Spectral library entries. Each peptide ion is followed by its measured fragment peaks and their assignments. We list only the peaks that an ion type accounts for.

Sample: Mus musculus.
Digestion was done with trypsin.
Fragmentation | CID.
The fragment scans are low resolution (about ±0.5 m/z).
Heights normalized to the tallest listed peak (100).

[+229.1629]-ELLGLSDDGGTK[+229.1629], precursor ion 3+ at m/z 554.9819
376.24[9] <y1>
477.26[3] <y2>
537.15[10] <b8^2>
539.95[6] <y9^2>
548.92[100] <precursor-H2O^3>
593.80[4] <b10^2>
635.38[3] <b11-H2O^2>
644.29[14] <b11^2>
755.25[3] <b5>
Posterior probability: 99%

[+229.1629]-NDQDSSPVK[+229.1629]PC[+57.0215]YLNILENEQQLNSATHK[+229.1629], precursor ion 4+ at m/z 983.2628
459.18[13] <b2>
513.29[11] <y2>
614.38[18] <y3>
685.03[12] <y4 or b4-NH3>
702.09[29] <b4>
715.47[100] <b9^2>
772.24[17] <y5>
876.35[15] <b6>
886.33[21] <y6>
887.19[14] <y6 13C>
925.35[11] <b12^2>
953.74[16] <y20^3>
999.39[12] <y7>
1018.98[12] <y22^3>
1039.28[26] <b14^2>
1077.09[41] <y24^3>
1095.61[40] <b15^2>
1151.82[11] <b16^2 or y26-H2O^3>
1216.34[14] <b17^2>
1273.70[13] <b18^2>
1338.63[25] <b19^2>
1402.50[14] <b20^2>
1466.39[11] <b21^2>
Posterior probability: 99%

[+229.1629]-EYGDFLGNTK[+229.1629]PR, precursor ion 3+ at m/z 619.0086
272.34[4] <y2>
359.34[3] <b1>
522.31[3] <b2>
572.47[3] <y8-H2O^2>
581.40[100] <y8^2>
613.09[41] <precursor-H2O^3>
694.27[49] <b4>
695.25[4] <b4 13C>
748.75[13] <y11^2>
792.47[16] <b10^2>
841.43[15] <b5>
901.49[5] <y6>
954.46[4] <b6>
Posterior probability: 99%

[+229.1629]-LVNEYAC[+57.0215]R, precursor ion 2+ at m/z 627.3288
315.16[22] <a1>
343.23[46] <b1>
389.08[12] <y3-NH3>
442.15[27] <b2>
552.16[8] <y4-NH3>
556.26[18] <b3>
569.10[88] <y4>
685.24[100] <b4>
686.43[12] <b4 13C>
698.03[19] <y5>
812.08[46] <y6>
848.18[40] <b5>
849.12[9] <b5 13C>
911.26[80] <y7>
919.52[80] <b6>
1051.33[8] <a7>
1079.24[34] <b7>
1080.27[7] <b7 13C>
Posterior probability: 99%

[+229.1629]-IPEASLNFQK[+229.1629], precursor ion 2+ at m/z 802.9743
315.24[13] <a1>
343.24[33] <b1>
376.12[4] <y1>
504.14[6] <y2>
569.10[11] <b3>
631.73[21] <y9^2>
640.13[3] <b4>
651.10[5] <y3>
727.33[3] <b5>
765.14[5] <y4>
878.19[3] <y5>
965.33[7] <y6>
1036.27[11] <y7>
1037.20[5] <y7 13C>
1101.35[3] <b8>
1229.55[4] <b9>
1262.52[100] <y9>
1263.56[27] <y9 13C>
Posterior probability: 99%